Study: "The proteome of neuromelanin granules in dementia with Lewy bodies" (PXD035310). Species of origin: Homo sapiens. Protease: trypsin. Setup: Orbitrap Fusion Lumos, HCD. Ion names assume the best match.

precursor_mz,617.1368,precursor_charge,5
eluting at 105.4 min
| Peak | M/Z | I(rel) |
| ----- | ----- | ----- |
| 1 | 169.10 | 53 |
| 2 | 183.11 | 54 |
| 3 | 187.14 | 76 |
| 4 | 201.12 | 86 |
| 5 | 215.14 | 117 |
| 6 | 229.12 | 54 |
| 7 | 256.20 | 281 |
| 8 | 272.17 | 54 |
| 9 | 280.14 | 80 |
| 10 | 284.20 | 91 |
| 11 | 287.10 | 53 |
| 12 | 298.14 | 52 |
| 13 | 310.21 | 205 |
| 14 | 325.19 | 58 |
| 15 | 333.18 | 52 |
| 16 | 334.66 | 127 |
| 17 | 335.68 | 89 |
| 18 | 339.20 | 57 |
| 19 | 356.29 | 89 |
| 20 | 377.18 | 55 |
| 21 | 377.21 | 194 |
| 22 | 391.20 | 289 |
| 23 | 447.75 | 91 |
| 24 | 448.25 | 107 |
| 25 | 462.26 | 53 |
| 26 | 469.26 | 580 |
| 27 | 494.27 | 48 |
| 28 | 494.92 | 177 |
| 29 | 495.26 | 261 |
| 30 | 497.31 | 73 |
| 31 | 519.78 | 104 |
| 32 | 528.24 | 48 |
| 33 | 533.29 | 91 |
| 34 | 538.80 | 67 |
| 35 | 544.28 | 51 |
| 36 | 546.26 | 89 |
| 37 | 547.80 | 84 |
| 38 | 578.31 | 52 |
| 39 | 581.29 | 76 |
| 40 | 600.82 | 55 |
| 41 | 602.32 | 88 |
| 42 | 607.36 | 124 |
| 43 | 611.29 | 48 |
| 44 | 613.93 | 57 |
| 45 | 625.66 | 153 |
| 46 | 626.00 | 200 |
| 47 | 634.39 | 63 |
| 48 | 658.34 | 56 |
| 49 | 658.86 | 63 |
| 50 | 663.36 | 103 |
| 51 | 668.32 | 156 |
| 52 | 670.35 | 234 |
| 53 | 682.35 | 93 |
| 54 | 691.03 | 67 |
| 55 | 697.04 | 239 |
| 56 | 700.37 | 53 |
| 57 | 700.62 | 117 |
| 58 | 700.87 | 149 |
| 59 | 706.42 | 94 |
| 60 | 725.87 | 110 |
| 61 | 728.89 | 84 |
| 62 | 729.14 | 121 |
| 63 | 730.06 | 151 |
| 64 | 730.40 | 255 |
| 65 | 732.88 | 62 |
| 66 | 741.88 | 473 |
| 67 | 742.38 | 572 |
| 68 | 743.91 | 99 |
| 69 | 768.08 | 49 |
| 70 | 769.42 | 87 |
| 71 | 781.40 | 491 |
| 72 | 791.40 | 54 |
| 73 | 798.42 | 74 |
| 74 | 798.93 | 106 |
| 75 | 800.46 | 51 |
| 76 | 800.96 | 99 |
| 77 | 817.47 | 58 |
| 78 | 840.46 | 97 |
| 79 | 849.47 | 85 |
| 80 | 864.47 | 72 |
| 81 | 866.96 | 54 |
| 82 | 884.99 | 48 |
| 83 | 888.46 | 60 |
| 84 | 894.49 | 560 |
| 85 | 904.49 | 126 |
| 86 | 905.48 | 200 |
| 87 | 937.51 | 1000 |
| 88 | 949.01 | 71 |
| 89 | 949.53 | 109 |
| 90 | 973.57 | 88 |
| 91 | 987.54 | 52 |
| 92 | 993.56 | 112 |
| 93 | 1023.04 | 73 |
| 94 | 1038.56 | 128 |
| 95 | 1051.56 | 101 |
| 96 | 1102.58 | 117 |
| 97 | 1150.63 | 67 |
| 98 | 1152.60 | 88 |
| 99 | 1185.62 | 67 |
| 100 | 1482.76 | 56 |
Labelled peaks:
ion	m/z
y9	937.51
y9++	469.26
y14++ M+1	742.38
b7	894.49
b6	781.40
y14++	741.88
b6++	391.20
a2	256.20
y14+++ M+1	495.26
y21+++ M+1	730.40
y20+++	697.04
y6	670.35
y18+++ M+1	626.00
y14+++	494.92
b5	668.32
y18+++	625.66
y21+++	730.06
y10	1038.56
b5++	334.66
y25+++	904.49
int. TL	215.14
b8	993.56
y15++ M+1	798.93
y10++	519.78
y19+++	663.36
b14++ M+1	800.96
b13++	743.91
y8	840.46
y5	533.29
b2	284.20
b7++	447.75
int. PAEFT	546.26
y6++	335.68
y7	769.42
int. LS	201.12
b9++	547.80
int. AAH	280.14
int. TL-CO	187.14
y15++	798.42
b17++	949.01
b9-H2O++	538.80
y11	1185.62
y14-H2O++	732.88
y14	1482.76
int. LS-H2O	183.11
int. LD	229.12
y16++	866.96
y4	462.26
int. PA	169.10
y16+++	578.31
int. PAE	298.14
b14++	800.46
Candidate: [Carbamidomethyl]-LLSHC[Carbamidomethyl]LLVTLAAHLPAEFTPAVHASLDK - 70%